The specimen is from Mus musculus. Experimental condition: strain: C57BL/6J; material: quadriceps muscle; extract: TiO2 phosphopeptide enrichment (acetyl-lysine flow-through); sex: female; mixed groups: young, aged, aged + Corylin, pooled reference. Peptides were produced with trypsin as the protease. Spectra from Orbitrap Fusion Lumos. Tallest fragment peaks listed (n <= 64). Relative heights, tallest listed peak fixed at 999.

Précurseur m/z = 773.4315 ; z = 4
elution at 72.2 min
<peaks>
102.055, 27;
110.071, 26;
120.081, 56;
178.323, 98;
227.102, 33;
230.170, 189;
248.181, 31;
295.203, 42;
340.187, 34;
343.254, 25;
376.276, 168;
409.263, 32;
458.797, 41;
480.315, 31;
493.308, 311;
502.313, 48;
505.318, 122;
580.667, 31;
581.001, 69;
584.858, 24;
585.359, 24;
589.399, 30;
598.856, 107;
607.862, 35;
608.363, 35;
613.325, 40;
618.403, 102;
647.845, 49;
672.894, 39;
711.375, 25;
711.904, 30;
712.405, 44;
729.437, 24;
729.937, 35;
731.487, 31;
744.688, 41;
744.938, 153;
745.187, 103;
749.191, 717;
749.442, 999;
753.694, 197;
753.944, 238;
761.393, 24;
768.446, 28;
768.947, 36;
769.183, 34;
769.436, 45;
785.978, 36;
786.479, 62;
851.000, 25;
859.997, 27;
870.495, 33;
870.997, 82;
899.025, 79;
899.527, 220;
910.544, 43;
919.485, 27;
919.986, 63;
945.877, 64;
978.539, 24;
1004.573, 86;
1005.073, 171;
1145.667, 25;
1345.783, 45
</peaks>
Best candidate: (+229.16)-ETK(+229.16)VS(+79.97)PNPELLSLLQNAEGK(+229.16)R - very likely
Elemental formula: C124[13C]12H232N32[15N]3O43P
Matched intensity: 27%
From protein: Synaptopodin-2 (Synpo2, Q91YE8)
Taxon: Mus musculus
Residues the ladder does not order: E1-K3, P6-N7, P8-E9, S12-E18, G19-R21
Assignments:
102.055  E immonium
230.170  cleaved tag
295.203  y3(2+)
409.263  b3(2+)
458.797  b4(2+)
493.308  b5-98(2+)
589.399  y3
598.856  b7-98(2+)
647.845  b7(2+)
672.894  y10(2+)
711.904  b9-98(2+)
712.405  b9-98(2+)+i
729.437  y11(2+)
729.937  y11(2+)+i
768.446  b10-98(2+)
768.947  b10-98(2+)+i
769.183  precursor-17(4+)
769.436  precursor-17(4+)+i
785.978  y12(2+)
786.479  y12(2+)+i
899.025  y14(2+)
1004.573  y16(2+)
1005.073  y16(2+)+i